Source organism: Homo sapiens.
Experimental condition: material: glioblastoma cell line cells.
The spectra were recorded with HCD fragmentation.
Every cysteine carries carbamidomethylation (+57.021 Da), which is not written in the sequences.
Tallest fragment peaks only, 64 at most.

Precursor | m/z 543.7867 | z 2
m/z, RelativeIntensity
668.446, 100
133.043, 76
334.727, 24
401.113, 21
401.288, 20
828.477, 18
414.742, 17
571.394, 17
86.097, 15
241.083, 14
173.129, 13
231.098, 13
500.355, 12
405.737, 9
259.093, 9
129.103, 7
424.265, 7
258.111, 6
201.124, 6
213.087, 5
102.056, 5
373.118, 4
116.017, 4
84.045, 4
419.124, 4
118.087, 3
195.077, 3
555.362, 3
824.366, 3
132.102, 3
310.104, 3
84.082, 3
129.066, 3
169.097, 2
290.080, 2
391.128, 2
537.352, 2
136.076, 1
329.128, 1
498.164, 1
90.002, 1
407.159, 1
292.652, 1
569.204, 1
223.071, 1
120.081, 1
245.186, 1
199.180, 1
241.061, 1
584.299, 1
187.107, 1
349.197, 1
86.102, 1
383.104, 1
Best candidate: EECPAVRLI - 99%
Elemental formula: C46H79N13O15S; Mass error: +4.5 ppm; Matched intensity: 82%; Bonds covered: 7 of 8; From protein: Protein disulfide-isomerase (P4HB, P07237); Observed mass: 1085.559 Da; Stretches of unproven order: none
Annotated peaks:
imm E-H2O 84.045
imm L/I 86.097
a1 102.056
y1 132.102
imm C(cam) 133.043
int PA 169.097
a2 231.098
b2-H2O 241.083
y2 245.186
b2 259.093
int EC 290.080
int CPA 329.128
y6++ 334.727
a3 391.128
b3-H2O 401.113
y3 401.288
y7++ 414.742
b3 419.124
int PAVR 424.265
b4-H2O 498.164
y4 500.355
int PAVRL 537.352
b5-H2O 569.204
y5 571.394
y6 668.446
b7-H2O 824.366
y7 828.477